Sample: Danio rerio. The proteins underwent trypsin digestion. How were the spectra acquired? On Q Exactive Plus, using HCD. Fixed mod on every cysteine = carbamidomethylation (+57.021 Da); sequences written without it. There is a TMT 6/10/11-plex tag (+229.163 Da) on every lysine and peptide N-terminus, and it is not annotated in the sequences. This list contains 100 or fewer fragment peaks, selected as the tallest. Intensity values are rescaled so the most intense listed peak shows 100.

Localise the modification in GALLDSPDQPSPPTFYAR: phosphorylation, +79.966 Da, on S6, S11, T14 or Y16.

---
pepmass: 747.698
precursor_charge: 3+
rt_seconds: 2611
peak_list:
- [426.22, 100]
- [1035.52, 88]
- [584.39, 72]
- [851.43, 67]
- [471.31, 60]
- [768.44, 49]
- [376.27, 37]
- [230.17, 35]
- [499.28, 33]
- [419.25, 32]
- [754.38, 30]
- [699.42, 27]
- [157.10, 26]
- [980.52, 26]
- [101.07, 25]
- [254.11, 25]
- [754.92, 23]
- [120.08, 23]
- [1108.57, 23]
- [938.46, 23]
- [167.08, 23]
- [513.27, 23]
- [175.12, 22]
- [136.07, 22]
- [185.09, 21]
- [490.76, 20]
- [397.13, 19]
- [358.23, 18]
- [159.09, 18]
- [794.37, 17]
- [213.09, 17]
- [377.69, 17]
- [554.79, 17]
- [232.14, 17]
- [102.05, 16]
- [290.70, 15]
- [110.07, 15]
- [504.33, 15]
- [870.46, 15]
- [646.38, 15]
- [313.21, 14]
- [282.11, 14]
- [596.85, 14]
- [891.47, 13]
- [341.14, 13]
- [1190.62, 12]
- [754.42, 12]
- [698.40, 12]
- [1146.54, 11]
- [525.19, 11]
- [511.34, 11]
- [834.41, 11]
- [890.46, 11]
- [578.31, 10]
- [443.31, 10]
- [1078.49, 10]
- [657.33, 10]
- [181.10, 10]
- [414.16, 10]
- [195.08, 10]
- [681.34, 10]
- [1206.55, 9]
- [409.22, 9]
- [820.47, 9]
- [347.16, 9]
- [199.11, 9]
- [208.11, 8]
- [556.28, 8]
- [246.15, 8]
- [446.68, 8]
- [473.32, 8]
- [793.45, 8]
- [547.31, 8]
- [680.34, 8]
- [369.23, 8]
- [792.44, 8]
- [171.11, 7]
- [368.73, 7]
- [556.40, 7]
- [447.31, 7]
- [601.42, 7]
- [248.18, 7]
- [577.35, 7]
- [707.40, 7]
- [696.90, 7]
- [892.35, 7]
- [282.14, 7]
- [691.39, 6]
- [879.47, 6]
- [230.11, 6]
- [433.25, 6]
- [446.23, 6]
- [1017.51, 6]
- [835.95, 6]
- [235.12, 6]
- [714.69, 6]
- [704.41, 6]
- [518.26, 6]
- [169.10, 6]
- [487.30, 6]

The assignment to S6 agrees with y8 at 938.46, y9 at 1035.52 and b8 at 1078.49, while the assignment to S11 does not. The ion evidence from y7++ at 426.22, y7 at 851.43 and y9 at 1035.52 matches a modified S6 and not a modification on T14. Evidence: y7++ at 426.22, y7 at 851.43 and y9 at 1035.52. Fits S6. Does not fit Y16. The site is S6, that is, GALLDS(+79.97)PDQPSPPTFYAR.

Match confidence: very high
Interpreted peaks: y7++ at 426.22, y9 at 1035.52, b4 at 584.39, y7 at 851.43, b3 at 471.31, b6-H3PO4 at 768.44, cleaved tag at 230.17, y6 at 754.38, b5 at 699.42, int PS-CO at 157.10, b8-H3PO4 at 980.52, imm(Q) at 101.07, imm(F) at 120.08, b9-H3PO4 at 1108.57, y8 at 938.46, int PS-H2O at 167.08, y1 at 175.12, imm(Y) at 136.07, int PS at 185.09, b2 at 358.23, int PD at 213.09, y6++ at 377.69, int PDQ at 341.14, y10-NH3 at 1146.54, y7-NH3 at 834.41, a3 at 443.31, b8 at 1078.49, y5 at 657.33, int PT-H2O at 181.10, b9 at 1206.55, y3 at 409.22, int PT at 199.11, y4 at 556.28, y2 at 246.15, int PT-CO at 171.11, a4 at 556.40, int PSP at 282.14, y9-H2O at 1017.51, y9++ at 518.26